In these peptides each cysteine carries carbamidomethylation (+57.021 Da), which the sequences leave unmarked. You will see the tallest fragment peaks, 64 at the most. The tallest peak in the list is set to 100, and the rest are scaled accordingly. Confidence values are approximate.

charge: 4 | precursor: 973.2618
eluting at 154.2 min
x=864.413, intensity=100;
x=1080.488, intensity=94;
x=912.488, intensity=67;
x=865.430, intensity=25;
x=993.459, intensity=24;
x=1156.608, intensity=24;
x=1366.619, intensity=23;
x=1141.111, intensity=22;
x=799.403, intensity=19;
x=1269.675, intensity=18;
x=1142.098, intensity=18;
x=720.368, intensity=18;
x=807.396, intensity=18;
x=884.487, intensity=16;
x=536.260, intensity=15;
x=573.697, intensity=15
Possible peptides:
- IIYHSQGLPFIAEATVKDTITLIGDLSEGSAITMER (fairly confident)
Modified residues: none | Calculated monoisotopic mass: 3889.0183 Da | Precursor mass error: -0.1 ppm | Share of listed intensity explained: 81% | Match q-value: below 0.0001 | Protein: AAA family ATPase (IGS65_001760, A0AAX1K3D5) | Position in protein: 66-101 | Precursor neutral mass: 3889.018 Da | Order not fixed by the main ion series: I1-G7, P9-F10, A12-L26, A31-R36
Identified fragments:
720.368,y6+
799.403,b7+
807.396,y7+
864.413,y8+
884.487,a8+
912.488,b8+
993.459,y9+
1080.488,y10+
1141.111,b21-H2O++
1156.608,b10+
1269.675,b11+

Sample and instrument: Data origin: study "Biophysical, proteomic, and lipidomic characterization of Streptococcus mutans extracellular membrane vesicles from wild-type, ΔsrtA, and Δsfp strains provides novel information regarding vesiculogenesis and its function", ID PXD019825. Sample species: Streptococcus mutans serotype C. Conditions of this sample: material: cytoplasmic membrane; medium: Terleckyj defined medium; genotype: srtA deletion. Digested with trypsin. The instrument used was Q Exactive HF.